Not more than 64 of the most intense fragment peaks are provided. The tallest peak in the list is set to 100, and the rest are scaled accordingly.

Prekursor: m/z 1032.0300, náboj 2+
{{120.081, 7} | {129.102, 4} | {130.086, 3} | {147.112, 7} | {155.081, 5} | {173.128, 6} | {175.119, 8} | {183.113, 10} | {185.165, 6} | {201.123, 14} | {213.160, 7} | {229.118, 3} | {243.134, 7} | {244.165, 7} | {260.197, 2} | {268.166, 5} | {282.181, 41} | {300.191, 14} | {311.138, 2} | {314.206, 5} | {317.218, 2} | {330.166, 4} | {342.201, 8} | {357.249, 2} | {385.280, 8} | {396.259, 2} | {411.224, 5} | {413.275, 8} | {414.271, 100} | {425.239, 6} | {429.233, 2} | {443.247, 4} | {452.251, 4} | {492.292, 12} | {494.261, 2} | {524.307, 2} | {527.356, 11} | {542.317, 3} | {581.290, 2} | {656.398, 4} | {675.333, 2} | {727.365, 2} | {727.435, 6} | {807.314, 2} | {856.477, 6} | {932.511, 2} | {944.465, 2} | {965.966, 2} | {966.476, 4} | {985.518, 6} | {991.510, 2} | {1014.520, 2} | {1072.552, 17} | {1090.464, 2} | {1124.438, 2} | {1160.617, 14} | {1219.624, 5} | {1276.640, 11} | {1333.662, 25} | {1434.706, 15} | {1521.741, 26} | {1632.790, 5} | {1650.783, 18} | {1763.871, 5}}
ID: VTVIESTGGFSEEAEIPGIK
ID confidence: 99%
Calculated mass: 2062.0470 Da
Mass error: -0.8 ppm
From protein: Complement C5 (C5, P01031)
Taxon: Homo sapiens
Residues whose order the peaks leave open: V1-T2
Peaks accounted for:
414.271	y4
282.181	b3-H2O
1521.741	y15
1333.662	y13
1650.783	y16
1072.552	y10
1434.706	y14
300.191	b3
201.123	b2
1276.640	y12
527.356	y5
183.113	b2-H2O
342.201	int(VIE)
385.280	a4
413.275	b4
147.112	y1
120.081	imm. F
243.134	int(IE)
213.160	int(VI)
173.128	a2
856.477	y8
727.435	y7
185.165	int(VI-CO)
985.518	y9
411.224	int(AEIP)
1763.871	y17
1219.624	y11
268.166	int(IPG)
314.206	int(TVI)
155.081	int(PG)
656.398	y6
129.102	y1-H2O
443.247	int(TVIE)
330.166	int(IES)
542.317	b5
130.086	y1-NH3
260.197	y2
396.259	y4-H2O
317.218	y3
991.510	b10
524.307	b5-H2O
429.233	int(VIES)

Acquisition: The origin of the sample is Homo sapiens. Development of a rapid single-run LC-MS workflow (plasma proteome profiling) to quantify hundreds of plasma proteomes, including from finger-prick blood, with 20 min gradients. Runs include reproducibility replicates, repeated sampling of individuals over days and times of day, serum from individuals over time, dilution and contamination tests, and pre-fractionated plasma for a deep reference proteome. The sample: extract: depleted plasma, basic reversed-phase peptide fraction; fraction: 7. Fragmentation technique: HCD.